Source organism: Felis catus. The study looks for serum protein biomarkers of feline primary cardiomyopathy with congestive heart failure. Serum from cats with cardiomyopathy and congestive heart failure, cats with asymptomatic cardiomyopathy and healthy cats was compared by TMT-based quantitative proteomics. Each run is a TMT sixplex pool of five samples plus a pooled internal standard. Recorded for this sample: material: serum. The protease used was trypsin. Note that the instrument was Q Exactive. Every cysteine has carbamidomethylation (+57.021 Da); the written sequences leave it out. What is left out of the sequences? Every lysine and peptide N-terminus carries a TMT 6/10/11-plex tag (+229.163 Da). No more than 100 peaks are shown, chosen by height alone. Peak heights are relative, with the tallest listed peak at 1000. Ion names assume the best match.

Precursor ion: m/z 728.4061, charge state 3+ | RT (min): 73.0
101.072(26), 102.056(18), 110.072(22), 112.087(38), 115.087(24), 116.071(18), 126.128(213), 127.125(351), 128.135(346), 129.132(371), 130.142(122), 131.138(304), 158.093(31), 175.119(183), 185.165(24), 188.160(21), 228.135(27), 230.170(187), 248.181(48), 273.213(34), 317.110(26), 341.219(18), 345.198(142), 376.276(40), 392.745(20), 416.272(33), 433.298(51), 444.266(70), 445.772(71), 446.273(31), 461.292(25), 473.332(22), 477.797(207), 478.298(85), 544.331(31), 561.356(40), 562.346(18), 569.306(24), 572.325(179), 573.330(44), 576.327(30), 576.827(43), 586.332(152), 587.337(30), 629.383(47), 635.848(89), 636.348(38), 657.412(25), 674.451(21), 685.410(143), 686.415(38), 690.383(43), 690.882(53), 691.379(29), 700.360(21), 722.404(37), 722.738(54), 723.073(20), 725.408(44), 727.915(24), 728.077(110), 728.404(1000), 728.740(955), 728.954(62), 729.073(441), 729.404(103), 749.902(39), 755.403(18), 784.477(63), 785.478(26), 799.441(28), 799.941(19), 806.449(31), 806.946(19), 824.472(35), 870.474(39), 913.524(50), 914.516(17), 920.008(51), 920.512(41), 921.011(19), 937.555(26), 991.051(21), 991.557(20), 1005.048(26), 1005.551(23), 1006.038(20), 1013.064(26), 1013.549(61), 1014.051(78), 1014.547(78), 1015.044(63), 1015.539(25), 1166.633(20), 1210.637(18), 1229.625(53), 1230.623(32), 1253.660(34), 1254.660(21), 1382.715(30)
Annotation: 728.404 p+++, 728.740 p+++ 13C, 729.073 p+++ 13C2, 129.132 reporter, 127.125 reporter, 128.135 reporter, 131.138 reporter, 126.128 reporter, 230.170 whole tag, 175.119 y1+, 586.332 b3+, 685.410 y7+, 345.198 b1+, 130.142 reporter, 729.404 p+++ 13C3, 722.738 p-H2O+++ 13C, 920.008 y18++, 913.524 y9+, 920.512 y18++ 13C, 686.415 y7+ 13C, 112.087 R-NH3 immonium, 722.404 p-H2O+++, 1253.660 b10-NH3+, 158.093 y1-NH3+, 587.337 b3+ 13C, 799.441 y16++, 101.072 Q immonium, 569.306 b3-NH3+, 1254.660 b10-NH3+ 13C, 1166.633 y12-NH3+, 723.073 p-H2O+++ 13C2, 921.011 y18++ 13C2, 799.941 y16++ 13C, 755.403 b5-NH3+
Peptide call: DQLSVLDNGVDIVVGTPGR
Confidence: 0.90
Alternatives: none
Modifications: only the fixed ones; Molecular formula: C91[13C]4H160N25[15N]O32; Calculated mass: 2182.1797 Da; Matched intensity: 67%; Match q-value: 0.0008; From protein: ATP-dependent RNA helicase (DDX1, A0ABI7X6H9); Residues: 331-349; Species: Felis catus; Measured neutral mass: 2182.196 Da